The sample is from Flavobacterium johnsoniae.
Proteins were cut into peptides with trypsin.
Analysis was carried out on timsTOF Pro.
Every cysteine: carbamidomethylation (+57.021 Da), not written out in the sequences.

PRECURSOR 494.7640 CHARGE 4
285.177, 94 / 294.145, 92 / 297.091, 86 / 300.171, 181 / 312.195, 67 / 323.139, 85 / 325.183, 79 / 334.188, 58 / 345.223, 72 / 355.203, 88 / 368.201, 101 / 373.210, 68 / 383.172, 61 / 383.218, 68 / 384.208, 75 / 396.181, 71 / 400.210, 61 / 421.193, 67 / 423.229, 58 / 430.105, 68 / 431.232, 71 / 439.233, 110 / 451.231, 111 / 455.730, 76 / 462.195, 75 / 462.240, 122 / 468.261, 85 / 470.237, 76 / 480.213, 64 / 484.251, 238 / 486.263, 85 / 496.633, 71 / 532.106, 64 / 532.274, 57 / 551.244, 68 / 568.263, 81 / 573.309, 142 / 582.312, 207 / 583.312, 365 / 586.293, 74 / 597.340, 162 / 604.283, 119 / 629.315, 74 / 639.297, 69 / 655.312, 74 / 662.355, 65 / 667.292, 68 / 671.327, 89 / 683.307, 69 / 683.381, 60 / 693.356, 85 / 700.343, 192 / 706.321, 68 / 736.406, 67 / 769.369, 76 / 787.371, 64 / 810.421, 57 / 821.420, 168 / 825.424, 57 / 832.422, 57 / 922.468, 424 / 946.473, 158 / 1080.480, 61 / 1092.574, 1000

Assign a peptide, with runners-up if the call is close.
LWATNNIAGLTSHLEHAK - high

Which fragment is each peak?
{"b(2)": 300.171, "y(3)": 355.203, "internal-LEHA": 451.231, "y(4)": 484.251, "y(11)-H2O²⁺": 573.309, "y(11)²⁺": 582.312, "b(5)": 586.293, "y(5)": 597.340, "b(6)-NH3": 683.307, "b(6)": 700.343, "y(7)": 821.420, "y(8)": 922.468, "y(10)": 1092.574}

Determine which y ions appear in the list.
y3, y4, y5, y7, y8, y10 and y11.

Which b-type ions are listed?
b2, b5 and b6.